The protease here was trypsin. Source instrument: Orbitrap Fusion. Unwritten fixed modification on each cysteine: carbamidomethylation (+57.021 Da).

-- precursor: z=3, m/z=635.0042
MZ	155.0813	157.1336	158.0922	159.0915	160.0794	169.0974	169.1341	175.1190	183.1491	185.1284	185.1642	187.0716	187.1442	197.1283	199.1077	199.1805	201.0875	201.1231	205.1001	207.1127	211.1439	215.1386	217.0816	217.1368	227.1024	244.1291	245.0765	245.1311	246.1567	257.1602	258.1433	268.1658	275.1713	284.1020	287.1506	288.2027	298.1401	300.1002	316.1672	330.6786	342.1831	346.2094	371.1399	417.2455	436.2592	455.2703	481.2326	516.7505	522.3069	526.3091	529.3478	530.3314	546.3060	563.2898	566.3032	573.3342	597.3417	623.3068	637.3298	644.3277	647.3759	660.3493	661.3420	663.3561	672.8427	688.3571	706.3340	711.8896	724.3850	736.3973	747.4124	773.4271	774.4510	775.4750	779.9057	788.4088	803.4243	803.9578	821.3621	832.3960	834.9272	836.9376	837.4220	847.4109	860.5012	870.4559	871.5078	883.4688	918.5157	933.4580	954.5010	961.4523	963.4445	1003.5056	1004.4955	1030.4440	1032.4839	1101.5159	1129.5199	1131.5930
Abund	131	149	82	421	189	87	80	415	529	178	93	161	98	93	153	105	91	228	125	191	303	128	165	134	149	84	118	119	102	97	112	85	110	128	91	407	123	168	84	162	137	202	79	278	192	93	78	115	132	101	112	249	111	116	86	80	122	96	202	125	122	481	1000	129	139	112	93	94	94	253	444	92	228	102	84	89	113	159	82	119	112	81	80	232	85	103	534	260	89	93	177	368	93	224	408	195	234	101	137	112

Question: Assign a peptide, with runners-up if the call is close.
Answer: FREIDWNAPIMLAAQK
Assignment confidence: 0.99

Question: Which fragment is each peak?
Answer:
| m/z | ion |
|---|---|
| 275.1713 | y(2) |
| 346.2094 | y(3) |
| 417.2455 | y(4) |
| 530.3314 | y(5) |
| 774.4510 | y(7) |
| 871.5078 | y(8) |
| 436.2592 | y(8)²⁺ |
| 546.3060 | b(4) |
| 661.3420 | b(5) |
| 847.4109 | b(6) |
| 961.4523 | b(7) |
| 481.2326 | b(7)²⁺ |
| 1032.4839 | b(8) |
| 516.7505 | b(8)²⁺ |
| 258.1433 | y(2)-NH3 |
| 257.1602 | y(5)-NH3²⁺ |
| 287.1506 | b(2)-NH3 |
| 933.4580 | a(7) |
| 1004.4955 | a(8) |
| 316.1672 | int. MLA |
| 342.1831 | int. PIM |
| 455.2703 | int. PIML |
| 526.3091 | int. PIMLA |
| 597.3417 | int. PIMLAA |
| 159.0915 | immonium W |

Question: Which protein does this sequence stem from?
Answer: Oligopeptide/dipeptide ABC transporter, ATP-binding protein (SPO1656, Q5LSW0, Ruegeria pomeroyi), residues 375 to 390; it is shared, with other genes numbering 1.

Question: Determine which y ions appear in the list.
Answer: y2, y3, y4, y5, y7 and y8.

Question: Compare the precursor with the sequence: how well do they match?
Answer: The m/z calculates to 635.0013, so the error is +4.5 ppm.

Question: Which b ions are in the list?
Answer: b4, b5, b6, b7 and b8.